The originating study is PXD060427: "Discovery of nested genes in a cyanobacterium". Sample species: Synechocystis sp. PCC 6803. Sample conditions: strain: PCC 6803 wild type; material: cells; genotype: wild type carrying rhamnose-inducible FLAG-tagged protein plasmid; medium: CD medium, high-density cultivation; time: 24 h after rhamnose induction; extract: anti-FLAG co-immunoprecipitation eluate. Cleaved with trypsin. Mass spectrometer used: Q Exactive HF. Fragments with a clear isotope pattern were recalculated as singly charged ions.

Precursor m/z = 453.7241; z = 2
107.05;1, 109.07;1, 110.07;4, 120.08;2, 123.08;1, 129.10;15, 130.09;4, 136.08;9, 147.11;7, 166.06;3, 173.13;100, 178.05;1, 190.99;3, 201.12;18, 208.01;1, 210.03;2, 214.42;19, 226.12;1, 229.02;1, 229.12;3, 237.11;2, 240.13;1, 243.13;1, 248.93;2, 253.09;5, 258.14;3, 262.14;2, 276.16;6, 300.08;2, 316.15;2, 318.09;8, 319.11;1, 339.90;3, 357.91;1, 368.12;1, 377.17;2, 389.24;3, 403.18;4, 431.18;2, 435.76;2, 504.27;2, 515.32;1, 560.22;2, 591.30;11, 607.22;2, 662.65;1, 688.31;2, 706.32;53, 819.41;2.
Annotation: 147.11 [y1]; 276.16 [y2]; 389.24 [y3]; 504.27 [y4]; 591.30 [y5]; 706.32 [y6]; 819.41 [y7]; 201.12 [b2]; 316.15 [b3]; 403.18 [b4]; 129.10 [y1-H2O]; 130.09 [y1-NH3]; 258.14 [y2-H2O]; 688.31 [y6-H2O]; 173.13 [a2]; 229.12 [internal-LD]; 243.13 [internal-LE]; 300.08 [internal-DSD-H2O]; 318.09 [internal-DSD]; 431.18 [internal-LDSD]
Assignment: SLDSDLEK (0.99)
PTMs: none; Chemical formula: C37H63N9O17; Monoisotopic mass: 905.4342 Da; Matched intensity: 76%; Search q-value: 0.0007; Protein's organism: Synechocystis sp.; Precursor neutral mass: 905.434 Da